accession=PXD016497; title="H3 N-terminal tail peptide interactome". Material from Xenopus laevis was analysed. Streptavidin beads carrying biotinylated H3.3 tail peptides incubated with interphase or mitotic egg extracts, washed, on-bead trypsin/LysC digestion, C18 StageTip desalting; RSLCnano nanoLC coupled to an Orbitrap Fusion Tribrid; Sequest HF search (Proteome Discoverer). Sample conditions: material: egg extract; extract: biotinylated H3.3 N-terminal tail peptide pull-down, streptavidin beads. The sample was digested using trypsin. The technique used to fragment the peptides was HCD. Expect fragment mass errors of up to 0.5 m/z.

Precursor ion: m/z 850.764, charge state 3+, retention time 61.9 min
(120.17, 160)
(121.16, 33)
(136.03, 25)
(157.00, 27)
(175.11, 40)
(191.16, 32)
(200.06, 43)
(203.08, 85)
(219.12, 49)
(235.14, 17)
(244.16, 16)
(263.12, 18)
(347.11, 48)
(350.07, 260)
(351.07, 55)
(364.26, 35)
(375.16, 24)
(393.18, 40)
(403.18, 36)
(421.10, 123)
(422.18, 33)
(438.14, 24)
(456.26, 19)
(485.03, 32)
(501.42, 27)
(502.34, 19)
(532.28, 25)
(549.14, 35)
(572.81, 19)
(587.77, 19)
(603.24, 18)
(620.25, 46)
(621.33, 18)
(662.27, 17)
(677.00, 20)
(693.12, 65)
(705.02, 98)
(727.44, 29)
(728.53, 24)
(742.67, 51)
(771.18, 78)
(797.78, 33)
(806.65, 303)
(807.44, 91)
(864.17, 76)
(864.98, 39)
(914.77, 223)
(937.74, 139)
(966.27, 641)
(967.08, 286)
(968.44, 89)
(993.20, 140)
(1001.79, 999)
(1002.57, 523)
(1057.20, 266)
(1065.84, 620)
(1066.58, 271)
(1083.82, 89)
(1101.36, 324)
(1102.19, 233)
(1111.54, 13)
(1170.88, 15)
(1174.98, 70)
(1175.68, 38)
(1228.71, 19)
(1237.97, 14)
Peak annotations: 501.42: y4 | 727.44: y6 +PE | 364.26: y6++ | 968.44: y9 +GPS | 693.12: y12++ +RFI | 742.67: y13++ +V | 771.18: y14++ +G | 806.65: y15++ +A | 864.17: y16++ +D | 914.77: y17++ +T | 966.27: y18++ +C | 1001.79: y19++ +A | 1065.84: y20++ +Q | 1101.36: y21++ +A | 203.08: b2 +SD | 350.07: b3 +F | 421.10: b4 +A | 549.14: b5 +Q | 620.25: b6 +A | 403.18: b4-H2O | 175.11: a2 | 393.18: a4 | 993.20: b10-NH3 or y19-NH3++ | 120.17: imm. F | 351.07: b3 iso1 | 422.18: b4 iso1 | 621.33: b6 iso1
Putative IDs: {"SDFAQACTDAGVRFIGPSPEVVRK": "confident, 99%"}
Calculated mass: 2549.2697 Da; Share of listed intensity explained: 62%; Backbone bonds with an ion: 14 of 23; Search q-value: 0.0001; Source protein: Pyruvate carboxylase (LOC108715122, A0A1L8GCZ4); Protein positions: 125-148; Species: Xenopus laevis; Order not fixed by the main ion series: S1-D2, R13-I15, G16-S18, P19-E20, V21-K24